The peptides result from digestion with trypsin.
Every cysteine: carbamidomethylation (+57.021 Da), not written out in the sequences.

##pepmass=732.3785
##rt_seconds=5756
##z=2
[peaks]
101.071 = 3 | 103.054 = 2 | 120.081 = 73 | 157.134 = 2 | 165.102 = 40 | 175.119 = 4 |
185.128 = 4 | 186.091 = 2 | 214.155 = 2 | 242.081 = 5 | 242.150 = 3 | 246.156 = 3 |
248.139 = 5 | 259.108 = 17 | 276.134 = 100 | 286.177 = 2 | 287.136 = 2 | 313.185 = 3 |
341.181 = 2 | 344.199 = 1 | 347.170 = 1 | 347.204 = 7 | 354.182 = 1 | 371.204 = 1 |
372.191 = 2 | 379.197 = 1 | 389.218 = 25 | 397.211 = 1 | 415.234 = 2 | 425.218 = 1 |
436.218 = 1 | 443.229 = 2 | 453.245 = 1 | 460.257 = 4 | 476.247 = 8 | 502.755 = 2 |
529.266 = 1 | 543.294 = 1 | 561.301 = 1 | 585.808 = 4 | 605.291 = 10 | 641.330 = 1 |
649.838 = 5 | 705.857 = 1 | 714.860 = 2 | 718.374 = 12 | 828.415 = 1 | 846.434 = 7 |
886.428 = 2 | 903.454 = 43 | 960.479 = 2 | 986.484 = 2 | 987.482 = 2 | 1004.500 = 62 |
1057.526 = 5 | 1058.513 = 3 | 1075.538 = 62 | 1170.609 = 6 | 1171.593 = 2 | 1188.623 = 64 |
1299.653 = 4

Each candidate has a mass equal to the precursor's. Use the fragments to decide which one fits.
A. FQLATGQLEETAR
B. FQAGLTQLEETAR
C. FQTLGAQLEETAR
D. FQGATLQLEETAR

Candidate A, FQLATGQLEETAR. b and y ions matched: 16 for A, 10 for B, 9 for C and 9 for D.

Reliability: high, 99%
Peak identities:
ion	m/z
y1	175.119
y2	246.156
y3	347.204
y4	476.247
y5	605.291
y6	718.374
y7	846.434
y8	903.454
y9	1004.500
y9++	502.755
y10	1075.538
y11	1188.623
b2	276.134
b3	389.218
b4	460.257
b5	561.301
y7-H2O	828.415
y8-NH3	886.428
y9-H2O	986.484
y9-NH3	987.482
y10-H2O	1057.526
y10-NH3	1058.513
y10-H2O++	529.266
y11-H2O	1170.609
y11-NH3	1171.593
y11-H2O++	585.808
y12-NH3	1299.653
y12-H2O++	649.838
b2-NH3	259.108
b3-H2O	371.204
b3-NH3	372.191
b4-NH3	443.229
b5-H2O	543.294
a2	248.139
internal LA-CO	157.134
internal LA	185.128
internal QL-CO	214.155
internal QL	242.150
internal LAT	286.177
internal TGQ	287.136
internal QLA	313.185
immonium Q	101.071
immonium F	120.081